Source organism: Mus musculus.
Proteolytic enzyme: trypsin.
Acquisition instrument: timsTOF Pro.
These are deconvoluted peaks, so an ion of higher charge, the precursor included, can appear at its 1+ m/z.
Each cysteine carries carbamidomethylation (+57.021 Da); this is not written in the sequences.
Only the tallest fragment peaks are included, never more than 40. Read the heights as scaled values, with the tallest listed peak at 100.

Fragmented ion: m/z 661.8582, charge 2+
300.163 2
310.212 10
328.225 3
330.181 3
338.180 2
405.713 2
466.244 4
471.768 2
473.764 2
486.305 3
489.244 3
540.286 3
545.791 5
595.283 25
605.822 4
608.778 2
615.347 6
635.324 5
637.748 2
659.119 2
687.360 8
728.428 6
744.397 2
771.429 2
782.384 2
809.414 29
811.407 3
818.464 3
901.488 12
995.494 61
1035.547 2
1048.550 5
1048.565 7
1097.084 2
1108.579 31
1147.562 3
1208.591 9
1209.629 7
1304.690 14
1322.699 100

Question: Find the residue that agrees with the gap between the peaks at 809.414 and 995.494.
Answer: Observed 186.080, residue mass 186.079, matched to tryptophan (W).

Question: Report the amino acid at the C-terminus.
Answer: Arginine, i.e. R.

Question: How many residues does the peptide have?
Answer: Its length is 9 residues.

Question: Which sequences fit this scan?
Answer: ITIWK(hib)EQYR
Certainty: highly likely

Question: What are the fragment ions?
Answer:
995.494 → y6
1108.579 → y7
809.414 → y5
595.283 → y4
310.212 → b3-H2O
1209.629 → y8
728.428 → b5
615.347 → internal TIWK(hib)
545.791 → y7-H2O^2
466.244 → y3
328.225 → b3
489.244 → y6-H2O^2
338.180 → y2

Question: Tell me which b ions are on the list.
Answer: b3 and b5.

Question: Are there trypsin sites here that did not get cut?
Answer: No, none.

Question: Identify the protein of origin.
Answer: ELKS/Rab6-interacting/CAST family member 1 (Erc1, Q99MI1), residues 208 to 216.

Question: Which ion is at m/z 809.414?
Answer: It is y5 at m/z 809.414: the last 5 residues (KEQYR), charge 1+.